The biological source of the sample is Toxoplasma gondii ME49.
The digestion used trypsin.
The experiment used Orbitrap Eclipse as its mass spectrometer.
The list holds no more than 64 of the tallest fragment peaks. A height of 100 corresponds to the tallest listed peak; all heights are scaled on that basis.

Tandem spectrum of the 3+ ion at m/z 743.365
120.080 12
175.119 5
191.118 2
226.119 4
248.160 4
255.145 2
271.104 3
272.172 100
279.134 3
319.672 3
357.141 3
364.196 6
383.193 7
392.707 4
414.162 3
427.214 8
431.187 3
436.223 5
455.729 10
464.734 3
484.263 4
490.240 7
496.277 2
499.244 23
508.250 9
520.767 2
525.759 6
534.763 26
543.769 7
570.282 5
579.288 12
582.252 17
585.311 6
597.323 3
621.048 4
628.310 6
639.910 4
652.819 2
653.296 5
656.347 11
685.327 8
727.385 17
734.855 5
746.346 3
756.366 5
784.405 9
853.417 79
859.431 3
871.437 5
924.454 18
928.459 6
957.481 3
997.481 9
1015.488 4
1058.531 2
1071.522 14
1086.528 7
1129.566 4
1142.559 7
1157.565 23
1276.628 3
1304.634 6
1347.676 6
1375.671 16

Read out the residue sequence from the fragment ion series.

In neutral form, the 3+ precursor at m/z 743.365 has a mass of 2227.073 Da.

y series read C-terminus first; origin at water plus a proton (19.018):
y1 175.119: +156.101 = R
y2 272.172: +97.053 = P
y? 628.310: +356.138 = a gap that this step does not resolve
y? 685.327: +57.017 = G
y? 756.366: +71.039 = A
y? 853.417: +97.051 = P
y? 924.454: +71.037 = A
y? 1071.522: +147.068 = F
y? 1142.559: +71.037 = A
How far from the last y ion to MH+? 1085.52 = a gap that this step does not resolve

b ladder (N-terminus first), start = proton (1.007):
b? 484.263: +483.256 = a gap that this step does not resolve
b? 585.311: +101.048 = T
b? 656.347: +71.036 = A
b? 727.385: +71.038 = A
b? 784.405: +57.020 = G
b? 871.437: +87.032 = S
b? 928.459: +57.022 = G
b? 1015.488: +87.029 = S
b? 1086.528: +71.040 = A
b? 1157.565: +71.037 = A
b? 1304.634: +147.069 = F
b? 1375.671: +71.037 = A

The steps fix [gap 483.256]TAAGSGSAAFAPAG[gap 356.138]PR, where a mass stands for residues that they leave open.

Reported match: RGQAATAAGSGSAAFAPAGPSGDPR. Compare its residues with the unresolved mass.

483.256 = RGQAA (calculated 483.255)
356.138 = PSGD (calculated 356.133)
The whole peptide comes to 2227.073 Da, against 2227.073 measured.

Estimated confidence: 99%
Marked peaks:
- 120.080: imm(F)
- 175.119: y1
- 226.119: int(PAG)
- 255.145: y2-17
- 272.172: y2
- 319.672: b7-18^2
- 357.141: int(PSGD)
- 364.196: b8^2
- 392.707: b9^2
- 427.214: y9^2
- 436.223: b10^2
- 455.729: b11-18^2
- 464.734: b11^2
- 484.263: b5
- 499.244: b12-18^2
- 508.250: b12^2
- 534.763: b13-18^2
- 543.769: b13^2
- 570.282: b14-18^2
- 579.288: b14^2
- 585.311: b6
- 628.310: y6
- 652.819: b15^2
- 656.347: b7
- 685.327: y7
- 727.385: b8
- 756.366: y8
- 784.405: b9
- 853.417: y9
- 871.437: b10
- 924.454: y10
- 928.459: b11
- 997.481: b12-18
- 1015.488: b12
- 1058.531: a13
- 1071.522: y11
- 1086.528: b13
- 1129.566: a14
- 1142.559: y12
- 1157.565: b14
- 1304.634: b15
- 1347.676: a16
- 1375.671: b16